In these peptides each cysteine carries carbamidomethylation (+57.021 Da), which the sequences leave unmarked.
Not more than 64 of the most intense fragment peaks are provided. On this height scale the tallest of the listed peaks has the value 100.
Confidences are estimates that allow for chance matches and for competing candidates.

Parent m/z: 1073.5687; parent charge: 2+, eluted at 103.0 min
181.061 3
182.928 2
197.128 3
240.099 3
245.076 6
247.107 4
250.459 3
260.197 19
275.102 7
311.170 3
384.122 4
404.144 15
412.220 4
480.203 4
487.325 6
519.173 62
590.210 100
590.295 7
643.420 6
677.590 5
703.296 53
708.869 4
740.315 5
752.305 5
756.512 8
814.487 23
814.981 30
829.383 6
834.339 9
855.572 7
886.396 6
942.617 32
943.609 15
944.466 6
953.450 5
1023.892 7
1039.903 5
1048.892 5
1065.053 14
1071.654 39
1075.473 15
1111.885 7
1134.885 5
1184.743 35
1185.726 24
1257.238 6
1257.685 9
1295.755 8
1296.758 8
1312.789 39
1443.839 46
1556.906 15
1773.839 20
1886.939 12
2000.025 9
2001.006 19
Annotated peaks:
- y2 +IK, 260.197
- y4 +NI, 487.325
- y5 +R, 643.420
- y6 +L, 756.512
- y7 +V, 855.572
- y8 +S, 942.617
- y9 +E, 1071.654
- y10 +L, 1184.743
- y11 +Q, 1312.789
- y12 +M, 1443.839
- y13 +L, 1556.906
- y14 2+ +A, 814.487
- b2 +(pyro)-QY, 275.102
- b3 +E, 404.144
- b4 +D, 519.173
- b5 +A, 590.210
- b6 +L, 703.296
- b7 +M, 834.339
- b9 +QL, 1075.473
- b15, 1773.839
- b16 +I, 1886.939
- b17 +I, 2000.025
- y11-NH3, 1295.755
- a2, 247.107
- precursor-NH3 2+, 1065.053
- int. ED, 245.076
- y14 2+ M+1, 814.981
- y11-NH3 M+1, 1296.758
Possible sequences:
* (pyro)-QYEDALMQLESVLRNIIK (prob. 0.99)
Mods: cyclisation to pyroglutamate on the N-terminus
Formula: C95H156N24O30S
Calculated monoisotopic mass: 2145.1140 Da
Error: +4.1 ppm
Intensity explained: 78%
From protein: Cytochrome P450 20A1 (CYP20A1, Q6UW02)

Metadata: The sample under study is from Homo sapiens. Sample conditions: strain: U2OS; treatment: hydroxyurea; time: 24 h; extract: His10-SUMO-2 conjugate purification (denaturing). The peptides result from digestion with trypsin. Method used for fragmentation: HCD.